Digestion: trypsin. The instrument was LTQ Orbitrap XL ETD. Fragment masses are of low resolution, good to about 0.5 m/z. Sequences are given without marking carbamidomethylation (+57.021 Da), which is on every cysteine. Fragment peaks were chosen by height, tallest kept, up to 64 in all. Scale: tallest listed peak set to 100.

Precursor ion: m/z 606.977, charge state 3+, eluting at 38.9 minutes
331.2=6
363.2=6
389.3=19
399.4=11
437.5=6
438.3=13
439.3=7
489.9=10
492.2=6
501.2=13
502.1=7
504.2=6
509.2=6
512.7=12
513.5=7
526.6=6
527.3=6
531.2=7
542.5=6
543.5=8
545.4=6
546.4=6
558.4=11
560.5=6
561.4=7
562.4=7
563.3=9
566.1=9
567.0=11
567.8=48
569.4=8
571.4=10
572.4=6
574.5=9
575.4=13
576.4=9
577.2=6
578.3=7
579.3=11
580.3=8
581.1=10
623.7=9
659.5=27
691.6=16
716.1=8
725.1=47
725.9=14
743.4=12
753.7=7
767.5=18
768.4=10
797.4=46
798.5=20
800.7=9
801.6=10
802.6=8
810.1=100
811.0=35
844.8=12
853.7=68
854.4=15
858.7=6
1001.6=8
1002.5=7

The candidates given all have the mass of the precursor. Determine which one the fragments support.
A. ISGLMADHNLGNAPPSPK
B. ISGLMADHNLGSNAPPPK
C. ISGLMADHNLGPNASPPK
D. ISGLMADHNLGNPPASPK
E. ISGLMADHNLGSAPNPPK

Candidate B. Matched b and y ion counts: 10 for A, 12 for B, 9 for C, 10 for D and 9 for E.

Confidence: very high
Ion assignments:
438.3,y(4)
509.2,y(5)
767.5,y(8)
659.5,y(13)++
725.1,y(14)++
810.1,y(16)++
853.7,y(17)++
691.6,b(14)++
797.4,a(8)
768.4,y(8) iso1